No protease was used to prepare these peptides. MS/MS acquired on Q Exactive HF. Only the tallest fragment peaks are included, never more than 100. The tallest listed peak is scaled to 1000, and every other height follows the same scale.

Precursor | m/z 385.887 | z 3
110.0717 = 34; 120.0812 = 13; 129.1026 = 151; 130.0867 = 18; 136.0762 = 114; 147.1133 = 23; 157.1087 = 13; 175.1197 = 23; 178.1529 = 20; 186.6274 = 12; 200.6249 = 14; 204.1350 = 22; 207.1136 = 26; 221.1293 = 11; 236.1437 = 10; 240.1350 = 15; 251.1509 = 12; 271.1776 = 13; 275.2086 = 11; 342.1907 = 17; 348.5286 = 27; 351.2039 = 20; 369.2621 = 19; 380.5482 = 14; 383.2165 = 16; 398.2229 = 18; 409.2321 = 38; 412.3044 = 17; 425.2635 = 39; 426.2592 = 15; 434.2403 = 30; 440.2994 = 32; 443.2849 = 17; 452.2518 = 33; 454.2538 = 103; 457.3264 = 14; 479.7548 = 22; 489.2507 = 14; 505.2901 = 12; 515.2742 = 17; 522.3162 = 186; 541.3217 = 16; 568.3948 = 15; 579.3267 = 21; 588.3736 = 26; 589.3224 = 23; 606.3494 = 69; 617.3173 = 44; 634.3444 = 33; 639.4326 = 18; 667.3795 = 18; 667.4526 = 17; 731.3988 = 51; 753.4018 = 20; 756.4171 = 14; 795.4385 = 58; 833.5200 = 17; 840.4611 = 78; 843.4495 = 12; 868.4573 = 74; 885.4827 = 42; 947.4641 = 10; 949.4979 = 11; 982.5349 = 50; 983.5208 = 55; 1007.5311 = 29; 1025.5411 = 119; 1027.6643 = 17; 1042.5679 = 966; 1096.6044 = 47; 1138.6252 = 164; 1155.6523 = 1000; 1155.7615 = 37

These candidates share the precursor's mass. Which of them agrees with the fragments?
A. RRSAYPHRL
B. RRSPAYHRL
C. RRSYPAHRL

RRSAYPHRL, candidate A.

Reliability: 99%
Fragment annotation:
110.0717,H immonium
136.0762,Y immonium
157.1087,b2++
200.6249,b3++
236.1437,b4++
271.1776,y2-NH3
383.2165,b3-NH3
425.2635,y3
454.2538,b4-NH3
505.2901,y4-NH3
522.3162,y4
606.3494,a5
617.3173,b5-NH3
634.3444,b5
731.3988,b6
756.4171,y6
840.4611,a7
843.4495,y7
868.4573,b7
1007.5311,b8-NH3
1155.6523,parent
Likely also present: RVIAKALEKK [z=3] - y1 147.1133, y2 275.2086, b3 369.2621, b4 440.2994, b5 568.3948, y5 588.3736, b6 639.4326